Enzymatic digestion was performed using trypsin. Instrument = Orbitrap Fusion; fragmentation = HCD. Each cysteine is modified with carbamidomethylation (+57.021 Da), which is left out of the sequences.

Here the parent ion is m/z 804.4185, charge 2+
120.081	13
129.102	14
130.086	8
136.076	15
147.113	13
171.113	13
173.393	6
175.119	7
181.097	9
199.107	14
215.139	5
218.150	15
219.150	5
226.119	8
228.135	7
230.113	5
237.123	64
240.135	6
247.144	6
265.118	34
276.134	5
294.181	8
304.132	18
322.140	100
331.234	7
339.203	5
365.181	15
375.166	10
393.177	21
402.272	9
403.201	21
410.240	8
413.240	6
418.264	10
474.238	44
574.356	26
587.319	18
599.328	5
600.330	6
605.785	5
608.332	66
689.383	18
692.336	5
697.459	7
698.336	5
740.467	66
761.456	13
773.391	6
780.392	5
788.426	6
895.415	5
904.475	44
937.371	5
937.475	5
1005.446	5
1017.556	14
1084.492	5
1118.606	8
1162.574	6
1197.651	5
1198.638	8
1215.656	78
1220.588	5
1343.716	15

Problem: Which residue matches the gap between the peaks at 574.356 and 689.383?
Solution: Observed 115.027, residue mass 115.027, matched to aspartate (D).

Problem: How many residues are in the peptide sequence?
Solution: 16 residues in total.

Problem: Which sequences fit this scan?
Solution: TYGAPTITNDGVSIAK
P(correct): 99%

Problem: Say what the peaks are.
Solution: y1 (147.11), y2 (218.15), y3 (331.23), y4 (418.26), y6 (574.36), y7 (689.38), y9 (904.48), y10 (1017.56), y11 (1118.61), y12 (1215.66), y12++ (608.33), y14 (1343.72), b2 (265.12), b3 (322.14), b4 (393.18), y1-H2O (129.10), y1-NH3 (130.09), y12-H2O (1197.65), y12-NH3 (1198.64), y12-H2O++ (599.33), b3-H2O (304.13), b4-H2O (375.17), a2 (237.12), a4 (365.18), internal PT-CO (171.11), internal PT-H2O (181.10), internal PT (199.11), internal TI (215.14), internal GAP (226.12), internal PTIT (413.24), imm. Y (136.08)

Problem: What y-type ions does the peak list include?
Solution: y1, y2, y3, y4, y6, y7, y9, y10, y11, y12 and y14.

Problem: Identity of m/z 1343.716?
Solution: The annotation at m/z 1343.716 is y14, which stands for the last 14 residues (GAPTITNDGVSIAK), charge 1+.

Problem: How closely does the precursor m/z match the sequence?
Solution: Computed m/z 804.4174, giving +1.4 ppm error.